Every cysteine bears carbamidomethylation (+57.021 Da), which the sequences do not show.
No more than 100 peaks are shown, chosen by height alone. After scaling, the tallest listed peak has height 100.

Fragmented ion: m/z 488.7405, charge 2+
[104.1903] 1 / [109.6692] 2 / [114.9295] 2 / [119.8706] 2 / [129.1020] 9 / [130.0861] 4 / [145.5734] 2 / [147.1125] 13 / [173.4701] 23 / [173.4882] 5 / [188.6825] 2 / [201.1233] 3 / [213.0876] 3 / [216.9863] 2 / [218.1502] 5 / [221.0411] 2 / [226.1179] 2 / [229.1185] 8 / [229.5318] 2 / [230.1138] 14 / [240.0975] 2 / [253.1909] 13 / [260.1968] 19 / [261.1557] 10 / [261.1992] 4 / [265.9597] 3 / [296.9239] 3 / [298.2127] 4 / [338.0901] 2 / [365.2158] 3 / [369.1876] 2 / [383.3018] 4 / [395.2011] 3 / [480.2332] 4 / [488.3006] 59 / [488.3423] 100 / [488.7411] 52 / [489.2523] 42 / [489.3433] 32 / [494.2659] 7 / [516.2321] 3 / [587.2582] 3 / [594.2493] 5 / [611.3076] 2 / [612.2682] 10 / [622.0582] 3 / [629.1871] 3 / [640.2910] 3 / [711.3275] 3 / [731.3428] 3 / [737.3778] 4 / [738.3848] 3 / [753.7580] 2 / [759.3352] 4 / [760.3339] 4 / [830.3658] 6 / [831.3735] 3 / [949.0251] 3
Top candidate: [Gln->pyro-Glu]-QQDKEFAK, probability 99%
Mods: cyclisation to pyroglutamate on the N-terminus | Elemental formula: C43H65N11O15 | Precursor error: +0.3 ppm | Matched intensity: 27% | Measured neutral mass: 975.466 Da | Order not fixed by the main ion series: Q1-Q2, D3-K4
Labelled peaks:
  147.1125 y1
  218.1502 y2
  365.2158 y3
  494.2659 y4
  737.3778 y6
  369.1876 y6 2+
  240.0975 b2
  612.2682 b5
  759.3352 b6
  830.3658 b7
  129.1020 y1-H2O
  130.0861 y1-NH3
  201.1233 y2-NH3
  594.2493 b5-H2O
  480.2332 precursor-NH3 2+
  488.7411 precursor 2+
  738.3848 y6 iso1
  760.3339 b6 iso1
  831.3735 b7 iso1

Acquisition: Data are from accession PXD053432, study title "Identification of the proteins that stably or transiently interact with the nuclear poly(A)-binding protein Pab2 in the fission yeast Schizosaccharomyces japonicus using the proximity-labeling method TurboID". The analysed material came from Schizosaccharomyces japonicus. Conditions of this sample: material: vegetative cells; genotype: parental strain (untagged); treatment: no bait (parental control); extract: streptavidin enrichment of biotinylated proteins. The proteins were cleaved with trypsin. Note that the data were acquired on Orbitrap Fusion with HCD fragmentation.